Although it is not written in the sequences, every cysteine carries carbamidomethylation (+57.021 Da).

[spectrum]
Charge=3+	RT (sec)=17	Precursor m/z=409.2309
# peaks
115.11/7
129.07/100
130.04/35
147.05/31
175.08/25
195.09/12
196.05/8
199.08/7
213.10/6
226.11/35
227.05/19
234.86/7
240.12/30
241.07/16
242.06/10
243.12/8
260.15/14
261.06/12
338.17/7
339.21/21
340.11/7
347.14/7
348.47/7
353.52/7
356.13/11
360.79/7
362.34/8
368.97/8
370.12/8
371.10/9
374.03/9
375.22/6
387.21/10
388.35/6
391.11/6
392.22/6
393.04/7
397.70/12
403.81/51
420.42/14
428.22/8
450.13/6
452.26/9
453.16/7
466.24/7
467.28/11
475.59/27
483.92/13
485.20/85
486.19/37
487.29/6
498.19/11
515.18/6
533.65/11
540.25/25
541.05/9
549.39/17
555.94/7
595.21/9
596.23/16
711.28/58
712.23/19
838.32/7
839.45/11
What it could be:
1. KEEKPEPQIK - 99%
Modified residues: none
Chemical formula: C54H92N14O18
Intensity explained: 52%
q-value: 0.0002
Taxon: Homo sapiens
Observed mass: 1224.671 Da
Order not fixed by the main ion series: P5-E6
Peak annotations: 129.07 is y1-H2O; 147.05 is y1; 240.12 is b2-H2O; 260.15 is y2; 347.14 is y6-H2O^2; 356.13 is y6^2; 362.34 is b6-H2O^2; 371.10 is b6^2 or y3-NH3; 387.21 is b3; 420.42 is y7^2; 467.28 is y4-H2O; 483.92 is b8^2; 485.20 is y4; 486.19 is y4 iso1; 498.19 is b4-NH3; 515.18 is b4; 540.25 is b9^2 or y9-H2O^2; 549.39 is y9^2; 711.28 is y6; 712.23 is y6 iso1; 838.32 is b7; 839.45 is y7

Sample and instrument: Sampled organism(s): Homo sapiens. Experimental condition: material: skeletal muscle biopsy; clinical group: healthy (no neuromuscular disorder); extract: whole tissue protein lysate, tryptic digest. Peptides were generated by digestion with trypsin. Instrument and fragmentation method: Orbitrap Fusion Lumos, HCD. Fragment m/z values are accurate only to about 0.5.